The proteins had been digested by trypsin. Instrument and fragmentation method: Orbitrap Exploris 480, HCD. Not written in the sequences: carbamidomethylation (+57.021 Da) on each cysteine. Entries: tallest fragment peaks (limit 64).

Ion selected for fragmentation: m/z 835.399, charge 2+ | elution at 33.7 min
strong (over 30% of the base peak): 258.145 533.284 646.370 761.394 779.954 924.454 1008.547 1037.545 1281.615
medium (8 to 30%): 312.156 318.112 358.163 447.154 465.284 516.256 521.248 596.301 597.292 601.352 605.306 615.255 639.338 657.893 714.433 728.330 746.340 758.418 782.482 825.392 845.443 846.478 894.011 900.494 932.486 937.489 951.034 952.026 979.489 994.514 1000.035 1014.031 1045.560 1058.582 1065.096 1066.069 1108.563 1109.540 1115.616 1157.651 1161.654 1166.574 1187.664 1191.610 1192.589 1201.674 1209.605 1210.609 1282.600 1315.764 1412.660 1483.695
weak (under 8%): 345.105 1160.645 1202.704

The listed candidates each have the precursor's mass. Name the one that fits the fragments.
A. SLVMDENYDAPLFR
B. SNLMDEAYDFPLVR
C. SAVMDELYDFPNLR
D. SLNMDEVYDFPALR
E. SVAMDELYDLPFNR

It's E: SVAMDELYDLPFNR. Matched b and y ions by option: 0 for A, 0 for B, 9 for C, 0 for D and 11 for E.

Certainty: near certain
Peak assignments: b3 = 258.145; internal AMD = 318.112; internal DEL = 358.163; internal AMDE = 447.154; y4-NH3 = 516.256; y4 = 533.284; y5 = 646.370; b7-H2O = 728.330; b7 = 746.340; y6 = 761.394; y7 = 924.454; y8 = 1037.545; y9 = 1166.574; y10 = 1281.615; y11 = 1412.660; y12 = 1483.695